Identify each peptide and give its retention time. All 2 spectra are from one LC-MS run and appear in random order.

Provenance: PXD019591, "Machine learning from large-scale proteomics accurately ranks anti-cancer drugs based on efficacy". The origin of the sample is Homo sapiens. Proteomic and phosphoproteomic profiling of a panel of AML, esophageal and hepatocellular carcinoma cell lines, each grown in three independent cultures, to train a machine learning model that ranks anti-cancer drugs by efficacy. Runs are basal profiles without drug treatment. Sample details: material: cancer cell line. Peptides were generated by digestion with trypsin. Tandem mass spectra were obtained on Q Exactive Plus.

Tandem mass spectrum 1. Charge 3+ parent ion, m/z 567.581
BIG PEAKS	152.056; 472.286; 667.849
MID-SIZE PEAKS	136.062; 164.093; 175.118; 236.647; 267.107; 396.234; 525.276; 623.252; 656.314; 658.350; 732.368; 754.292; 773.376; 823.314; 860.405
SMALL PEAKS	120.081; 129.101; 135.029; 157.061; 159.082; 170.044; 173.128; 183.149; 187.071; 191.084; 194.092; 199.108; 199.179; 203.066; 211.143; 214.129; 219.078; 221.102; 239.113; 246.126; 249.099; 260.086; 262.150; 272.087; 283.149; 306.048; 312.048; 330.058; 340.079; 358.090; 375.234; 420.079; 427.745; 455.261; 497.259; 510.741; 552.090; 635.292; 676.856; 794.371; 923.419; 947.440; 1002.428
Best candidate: RGS[Phospho]LEMSSDGEPLSR
Certainty: high
Alternatives: n/a
What each peak is: 472.286 y(4); 623.252 b(5); 658.350 y(6); 525.276 b(5)-98; 236.647 y(4)^2; 754.292 b(6); 175.118 y(1); 773.376 y(7); 396.234 b(4)-98; 860.405 y(8); 656.314 b(6)-98; 823.314 b(7)-18; 262.150 y(2); 375.234 y(3); 1002.428 b(10)-98; 947.440 y(9); 214.129 b(2); 187.071 internal-GE; 455.261 y(4)-17; 183.149 internal-PL-28; 283.149 b(3)-98; 203.066 internal-SD; 211.143 internal-PL; 219.078 internal-MS; 191.084 internal-MS-28; 260.086 internal-SDG
Elution time: 39.2 minutes

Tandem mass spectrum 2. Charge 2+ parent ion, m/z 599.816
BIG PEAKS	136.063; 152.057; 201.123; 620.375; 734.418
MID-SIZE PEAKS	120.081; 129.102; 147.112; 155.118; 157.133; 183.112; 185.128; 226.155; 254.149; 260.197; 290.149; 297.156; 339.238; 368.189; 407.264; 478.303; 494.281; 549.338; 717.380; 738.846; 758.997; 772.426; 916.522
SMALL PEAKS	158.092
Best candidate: LAS[Phospho]LNAAAFLK
Certainty: high
Alternatives: n/a
What each peak is: 620.375 y(6); 734.418 y(7); 254.149 b(3)-98; 549.338 y(5); 157.133 a(2); 916.522 y(9)-98; 147.112 y(1); 120.081 imm F; 185.128 b(2); 478.303 y(4); 407.264 y(3); 290.149 internal-AAF; 129.102 y(1)-18; 494.281 y(10)-98^2; 260.197 y(2)
Elution time: 63.9 minutes